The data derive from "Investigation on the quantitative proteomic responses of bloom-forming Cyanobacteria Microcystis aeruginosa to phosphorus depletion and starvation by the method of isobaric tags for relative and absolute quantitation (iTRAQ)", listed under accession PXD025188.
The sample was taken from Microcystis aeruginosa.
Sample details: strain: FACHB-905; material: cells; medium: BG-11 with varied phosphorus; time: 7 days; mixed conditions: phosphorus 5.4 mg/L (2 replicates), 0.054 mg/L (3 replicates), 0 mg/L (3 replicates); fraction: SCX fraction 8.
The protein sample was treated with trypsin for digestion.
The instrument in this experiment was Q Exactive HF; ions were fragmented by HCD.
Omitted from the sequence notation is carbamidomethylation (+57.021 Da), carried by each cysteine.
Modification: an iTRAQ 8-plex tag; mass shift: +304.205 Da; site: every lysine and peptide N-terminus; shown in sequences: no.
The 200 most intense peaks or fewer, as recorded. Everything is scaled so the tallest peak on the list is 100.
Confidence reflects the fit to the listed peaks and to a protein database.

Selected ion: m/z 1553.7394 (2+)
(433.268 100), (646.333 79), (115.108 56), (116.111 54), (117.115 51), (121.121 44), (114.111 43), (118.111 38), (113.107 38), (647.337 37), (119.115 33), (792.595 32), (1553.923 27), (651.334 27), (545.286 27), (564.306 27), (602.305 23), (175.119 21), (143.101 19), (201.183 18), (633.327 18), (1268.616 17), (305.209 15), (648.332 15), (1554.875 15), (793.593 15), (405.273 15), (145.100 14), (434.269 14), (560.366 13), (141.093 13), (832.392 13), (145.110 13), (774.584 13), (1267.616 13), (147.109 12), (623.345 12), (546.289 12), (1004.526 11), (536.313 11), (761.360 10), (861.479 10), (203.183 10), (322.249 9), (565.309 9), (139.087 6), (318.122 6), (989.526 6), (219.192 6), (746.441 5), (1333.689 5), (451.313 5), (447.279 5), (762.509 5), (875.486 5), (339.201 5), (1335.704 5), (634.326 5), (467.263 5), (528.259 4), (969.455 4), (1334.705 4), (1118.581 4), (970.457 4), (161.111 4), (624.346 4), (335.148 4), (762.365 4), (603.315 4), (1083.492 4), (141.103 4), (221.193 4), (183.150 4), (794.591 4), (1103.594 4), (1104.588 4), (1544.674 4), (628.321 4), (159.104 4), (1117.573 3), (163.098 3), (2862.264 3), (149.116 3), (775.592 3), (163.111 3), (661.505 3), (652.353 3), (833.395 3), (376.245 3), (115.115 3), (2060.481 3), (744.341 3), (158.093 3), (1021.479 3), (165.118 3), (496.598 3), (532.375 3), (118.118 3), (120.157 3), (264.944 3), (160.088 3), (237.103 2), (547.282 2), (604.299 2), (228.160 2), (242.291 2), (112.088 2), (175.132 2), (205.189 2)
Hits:
1. QMSPLQQ[Deamidated]SQVMCDLANHADTPICR at M+1: low
2. QMSPLQQSQVMCDLANHADTPICR at M+2: very low
The 1 Da shift has two readings: isotope or deamidation.
Protein match: Water-soluble carotenoid protein (MAE_18910, B0JWN3) | Residues: 73-96 | Organism: Microcystis aeruginosa
Peaks accounted for, assuming the first: R-NH3 immonium (112.088), reporter (113.107), reporter (114.111), reporter (115.108), reporter (115.115), reporter (116.111), reporter (117.115), reporter (118.111), reporter (118.118), reporter (119.115), reporter (121.121), y1-NH3 (158.093), y1 (175.119), tag ion (305.209), y2-NH3 (318.122), y2 (335.148), internal PLQ (339.201), a1 (405.273), b1 (433.268), b1 M+1 (434.269), y4-NH3 (528.259), a2 (536.313), y4 (545.286), y4 M+1 (546.289), b2-NH3 (547.282), b2 (564.306), b2 M+1 (565.309), a3 (623.345), a3 M+1 (624.346), y5-H2O (628.321), b3-H2O (633.327), b3-H2O M+1 (634.326), y5 (646.333), y5 M+1 (647.337), b3 (651.334), y6-NH3 (744.341), y6 (761.360), y6 M+1 (762.365), y7 (832.392), y7 M+1 (833.395), b5 (861.479), y8 (969.455), y8 M+1 (970.457), b6 (989.526), y9 (1083.492), b7 (1118.581), y11 (1267.616), y11 M+1 (1268.616)